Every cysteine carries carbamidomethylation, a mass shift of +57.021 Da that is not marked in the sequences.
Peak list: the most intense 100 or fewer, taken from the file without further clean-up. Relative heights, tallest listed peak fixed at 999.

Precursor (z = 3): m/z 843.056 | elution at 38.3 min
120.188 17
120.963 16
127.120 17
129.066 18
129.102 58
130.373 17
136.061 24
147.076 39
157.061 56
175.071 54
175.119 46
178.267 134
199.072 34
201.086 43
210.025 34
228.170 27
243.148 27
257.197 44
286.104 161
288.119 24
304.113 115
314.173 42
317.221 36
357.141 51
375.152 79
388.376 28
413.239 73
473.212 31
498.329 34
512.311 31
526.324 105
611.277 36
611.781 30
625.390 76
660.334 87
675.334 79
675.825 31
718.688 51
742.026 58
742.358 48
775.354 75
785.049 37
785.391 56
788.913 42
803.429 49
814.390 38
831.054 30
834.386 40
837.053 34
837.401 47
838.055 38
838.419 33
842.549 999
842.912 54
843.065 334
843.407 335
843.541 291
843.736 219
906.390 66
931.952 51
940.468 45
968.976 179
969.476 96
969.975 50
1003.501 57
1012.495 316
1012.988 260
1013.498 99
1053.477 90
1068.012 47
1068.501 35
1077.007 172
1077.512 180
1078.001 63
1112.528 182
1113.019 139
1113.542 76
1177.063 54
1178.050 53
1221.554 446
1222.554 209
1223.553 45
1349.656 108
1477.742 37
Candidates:
- SSEAESGSSEVKKPAFMDEEVQR | 0.99
PTMs: none
Chemical formula: C104H167N29O42S
Monoisotopic mass: 2526.1544 Da
Source protein: Small ribosomal subunit protein mS22 (Mrps22, Q9CXW2)
Protein positions: 54-76
Protein's organism: Mus musculus
Order not fixed by the main ion series: S8-E10, P14-A15, E19-Q22
Matched peaks:
147.076: a2
157.061: b2-H2O
175.071: b2
175.119: y1
201.086: internal EA
228.170: internal VK
257.197: internal KK
286.104: b3-H2O
288.119: internal SEA
304.113: b3
357.141: b4-H2O
375.152: b4
611.277: y10^2
611.781: y10^2 iso1
660.334: y5
675.334: y11^2
742.026: y20^3
742.358: y20^3 iso1
775.354: y6
788.913: y13^2
837.053: p-H2O^3
843.065: p^3
843.407: p^3 iso1
843.736: p^3 iso2
906.390: y7
931.952: y16-NH3^2
940.468: y16^2
968.976: y17^2
969.476: y17^2 iso1
969.975: y17^2 iso2
1003.501: y18-H2O^2
1012.495: y18^2
1012.988: y18^2 iso1
1013.498: y18^2 iso2
1053.477: y8
1068.012: y19-H2O^2
1077.007: y19^2
1077.512: y19^2 iso1
1112.528: y20^2
1177.063: y21^2
1221.554: y10
1222.554: y10 iso1
1223.553: y10 iso2
1349.656: y11
1477.742: y12

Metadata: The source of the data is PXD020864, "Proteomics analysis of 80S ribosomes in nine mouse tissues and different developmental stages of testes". Taxon: Mus musculus. Sample details: material: kidney; time: adult; extract: 80S ribosome (monosome) proteins. The protein sample was treated with trypsin for digestion. Acquired on Orbitrap Fusion Lumos with HCD.